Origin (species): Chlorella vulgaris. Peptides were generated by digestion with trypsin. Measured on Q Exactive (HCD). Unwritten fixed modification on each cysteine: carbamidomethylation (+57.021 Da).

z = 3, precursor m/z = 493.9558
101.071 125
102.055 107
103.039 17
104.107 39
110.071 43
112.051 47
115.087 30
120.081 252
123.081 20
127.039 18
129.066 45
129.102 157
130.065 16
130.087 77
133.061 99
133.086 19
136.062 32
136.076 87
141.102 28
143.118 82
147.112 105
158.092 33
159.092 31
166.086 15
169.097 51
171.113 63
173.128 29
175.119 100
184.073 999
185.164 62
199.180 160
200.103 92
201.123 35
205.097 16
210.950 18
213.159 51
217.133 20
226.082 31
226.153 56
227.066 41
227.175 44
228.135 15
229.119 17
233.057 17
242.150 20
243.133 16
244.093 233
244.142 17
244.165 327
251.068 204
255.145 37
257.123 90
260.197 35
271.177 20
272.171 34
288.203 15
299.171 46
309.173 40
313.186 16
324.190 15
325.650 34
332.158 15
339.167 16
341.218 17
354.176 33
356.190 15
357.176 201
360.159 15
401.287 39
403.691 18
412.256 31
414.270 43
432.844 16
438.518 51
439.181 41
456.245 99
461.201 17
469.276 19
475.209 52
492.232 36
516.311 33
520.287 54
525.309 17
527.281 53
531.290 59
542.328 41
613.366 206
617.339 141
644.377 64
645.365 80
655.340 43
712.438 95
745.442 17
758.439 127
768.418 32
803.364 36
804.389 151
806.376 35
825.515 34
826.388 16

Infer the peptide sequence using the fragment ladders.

From precursor m/z 493.9558 and charge 3+, the neutral mass comes to 1478.846 Da.

y ions: C-terminus first, starting mass water plus a proton (19.018):
y1 147.112: +128.094 = K
y2 244.165: +97.053 = P
y4 414.270: +170.105 = a mass that would fit A + V, or G + L/I
y5 542.328: +128.058 = Q
y6 613.366: +71.038 = A
y7 712.438: +99.072 = V
y8 825.515: +113.077 = L/I
Beyond the last y ion, up to the whole peptide (MH+): 654.34 = an unresolved gap

b series read N-terminus first; origin at a proton (1.007):
b2 244.093: +243.086 = a mass that would fit D + Q, or E + N, or G + W
b3 357.176: +113.083 = L/I
b4 456.245: +99.069 = V
b5 527.281: +71.036 = A
b6 655.340: +128.059 = Q
b7 768.418: +113.078 = L/I

Result: [243.086 Da]LVAQLVAQ[170.105 Da]PK, incomplete where a mass is shown. I and L are not distinguished.

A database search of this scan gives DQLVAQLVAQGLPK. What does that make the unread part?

243.086 = DQ (calculated 243.086)
170.105 = GL (calculated 170.106)
The whole peptide comes to 1478.846 Da, against 1478.846 measured.

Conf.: almost certain, 99%
Explained peaks: 147.112 (y1 +K), 244.165 (y2 +P), 414.270 (y4 +GL), 542.328 (y5 +Q), 613.366 (y6 +A), 712.438 (y7 +V), 825.515 (y8 +L), 244.093 (b2 +DQ), 357.176 (b3 +L), 456.245 (b4 +V), 527.281 (b5 +A), 655.340 (b6 +Q), 768.418 (b7 +L), 129.102 (y1-H2O), 130.087 (y1-NH3), 226.153 (y2-H2O), 226.082 (b2-H2O), 227.066 (b2-NH3), 339.167 (b3-H2O), 257.123 (internal AQG), 299.171 (internal VAQ), 313.186 (internal AQL), 341.218 (internal QLV), 356.190 (internal VAQG), 412.256 (internal QLVA), 101.071 (Imm-Q)